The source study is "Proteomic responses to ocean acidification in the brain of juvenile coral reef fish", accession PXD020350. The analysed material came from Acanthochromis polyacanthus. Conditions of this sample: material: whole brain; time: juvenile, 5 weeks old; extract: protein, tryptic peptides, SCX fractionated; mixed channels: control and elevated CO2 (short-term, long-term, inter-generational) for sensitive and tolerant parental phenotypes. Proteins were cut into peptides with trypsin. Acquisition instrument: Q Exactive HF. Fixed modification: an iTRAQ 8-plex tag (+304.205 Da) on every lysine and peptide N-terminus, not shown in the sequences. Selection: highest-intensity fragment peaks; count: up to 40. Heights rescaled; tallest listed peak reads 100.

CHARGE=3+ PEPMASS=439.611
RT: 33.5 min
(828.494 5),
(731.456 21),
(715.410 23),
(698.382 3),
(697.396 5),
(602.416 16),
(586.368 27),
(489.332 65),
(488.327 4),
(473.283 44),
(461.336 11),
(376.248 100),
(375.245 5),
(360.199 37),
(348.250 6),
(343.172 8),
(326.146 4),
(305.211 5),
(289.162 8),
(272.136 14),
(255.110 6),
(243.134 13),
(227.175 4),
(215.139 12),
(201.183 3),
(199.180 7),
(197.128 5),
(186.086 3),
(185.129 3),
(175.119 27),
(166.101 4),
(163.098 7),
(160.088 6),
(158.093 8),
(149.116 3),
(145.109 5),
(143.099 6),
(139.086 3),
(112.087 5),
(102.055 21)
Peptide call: AIIEILANR
Reliability: almost certain
PTMs: only the fixed ones; Chemical formula: C52[13C]7H105N16[15N]O16; Monoisotopic mass: 1315.8130 Da; Intensity explained: 88%; Bonds covered: 8 of 8; Order not fixed by the main ion series: none
What each peak is: 175.119 (y1); 289.162 (y2); 360.199 (y3); 473.283 (y4); 586.368 (y5); 715.410 (y6); 828.494 (y7); 376.248 (b1); 489.332 (b2); 602.416 (b3); 731.456 (b4); 158.093 (y1-NH3); 272.136 (y2-NH3); 343.172 (y3-NH3); 697.396 (y6-H2O); 698.382 (y6-NH3); 461.336 (a2); 185.129 (internal-LA); 186.086 (internal-AN); 199.180 (internal-II-CO); 215.139 (internal-IE-CO); 227.175 (internal-II); 243.134 (internal-IE); 102.055 (Imm-E); 112.087 (Imm-R-NH3); 305.211 (cleaved tag)